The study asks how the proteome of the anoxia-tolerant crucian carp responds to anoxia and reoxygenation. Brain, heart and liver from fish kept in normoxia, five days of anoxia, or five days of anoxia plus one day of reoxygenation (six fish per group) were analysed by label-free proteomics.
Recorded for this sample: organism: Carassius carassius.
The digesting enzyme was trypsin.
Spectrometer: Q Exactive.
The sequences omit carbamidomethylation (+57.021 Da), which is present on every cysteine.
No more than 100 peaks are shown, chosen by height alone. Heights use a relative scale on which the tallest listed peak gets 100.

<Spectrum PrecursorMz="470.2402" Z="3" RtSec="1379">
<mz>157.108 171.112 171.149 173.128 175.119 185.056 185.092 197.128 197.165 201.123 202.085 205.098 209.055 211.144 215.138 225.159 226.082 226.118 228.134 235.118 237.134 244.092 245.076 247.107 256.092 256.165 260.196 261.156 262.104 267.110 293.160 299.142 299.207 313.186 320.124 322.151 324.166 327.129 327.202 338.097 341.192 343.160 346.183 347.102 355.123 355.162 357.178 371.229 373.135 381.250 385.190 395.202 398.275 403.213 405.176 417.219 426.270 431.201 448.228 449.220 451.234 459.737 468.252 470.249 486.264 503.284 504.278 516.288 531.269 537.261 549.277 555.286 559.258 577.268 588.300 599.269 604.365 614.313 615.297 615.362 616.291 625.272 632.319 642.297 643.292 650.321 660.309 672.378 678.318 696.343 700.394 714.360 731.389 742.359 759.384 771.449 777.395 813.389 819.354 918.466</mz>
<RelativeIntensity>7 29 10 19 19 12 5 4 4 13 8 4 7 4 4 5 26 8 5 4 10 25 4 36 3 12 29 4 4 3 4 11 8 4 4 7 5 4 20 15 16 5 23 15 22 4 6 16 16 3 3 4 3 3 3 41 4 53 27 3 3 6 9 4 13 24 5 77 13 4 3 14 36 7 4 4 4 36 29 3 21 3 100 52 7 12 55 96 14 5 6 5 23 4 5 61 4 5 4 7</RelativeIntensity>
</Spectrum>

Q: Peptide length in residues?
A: The peptide has 11 residues.

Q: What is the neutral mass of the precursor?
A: 1407.699 Da, found by subtracting 1.00728 from the m/z and multiplying the difference by 3.

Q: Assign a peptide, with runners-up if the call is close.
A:
1) EYRQTVENELK (confidence 0.99)

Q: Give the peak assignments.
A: 260.196 y2, 503.284 y4, 632.319 y5, 731.389 y6, 449.220 b3, 577.268 b4, 678.318 b5, 777.395 b6, 371.229 y3-H2O, 486.264 y4-NH3, 614.313 y5-H2O, 615.297 y5-NH3, 714.360 y6-NH3, 431.201 b3-H2O, 559.258 b4-H2O, 660.309 b5-H2O, 759.384 b6-H2O, 549.277 a4, 650.321 a5, 343.160 int VEN, 355.123 int ENE-H2O, 357.178 int NEL, 373.135 int ENE, 448.228 int YRQ

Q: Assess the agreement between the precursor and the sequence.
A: The calculated m/z equals 470.2404; accordingly, the error equals -0.5 ppm.

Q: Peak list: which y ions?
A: y2, y4, y5 and y6.